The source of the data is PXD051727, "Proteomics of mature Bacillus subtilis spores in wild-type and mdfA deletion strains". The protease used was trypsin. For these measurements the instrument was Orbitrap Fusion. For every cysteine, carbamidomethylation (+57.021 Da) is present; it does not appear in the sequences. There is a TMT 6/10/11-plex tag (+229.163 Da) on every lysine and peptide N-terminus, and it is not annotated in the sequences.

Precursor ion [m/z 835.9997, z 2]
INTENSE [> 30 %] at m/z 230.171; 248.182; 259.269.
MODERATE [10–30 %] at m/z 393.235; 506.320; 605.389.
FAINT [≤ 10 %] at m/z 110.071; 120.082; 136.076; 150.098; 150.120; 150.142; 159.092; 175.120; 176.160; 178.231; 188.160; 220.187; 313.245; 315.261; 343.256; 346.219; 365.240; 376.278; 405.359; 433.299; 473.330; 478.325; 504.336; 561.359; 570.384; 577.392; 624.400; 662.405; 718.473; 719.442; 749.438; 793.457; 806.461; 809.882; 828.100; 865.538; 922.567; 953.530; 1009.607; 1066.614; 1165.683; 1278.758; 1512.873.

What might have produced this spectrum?
YIVLFGSTGAGK, probability 0.99

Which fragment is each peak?
- imm. F, 120.082
- imm. Y, 136.076
- intact tag, 230.171
- a1, 365.240
- y1, 376.278
- b1, 393.235
- y2, 433.299
- a2, 478.325
- y3, 504.336
- b2, 506.320
- y4, 561.359
- a3, 577.392
- b3, 605.389
- y5, 662.405
- b4, 718.473
- y6, 749.438
- y7, 806.461
- b5, 865.538
- b6, 922.567
- y8, 953.530
- y9, 1066.614
- y10, 1165.683
- y11, 1278.758

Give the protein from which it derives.
Flagellar biosynthesis protein FlhF (flhF, Q01960), residues 177 to 188.

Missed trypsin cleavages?
No missed sites.

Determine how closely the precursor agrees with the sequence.
With a calculated m/z of 835.9977, the error comes to +2.4 ppm.

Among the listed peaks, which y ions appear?
y1, y2, y3, y4, y5, y6, y7, y8, y9, y10 and y11.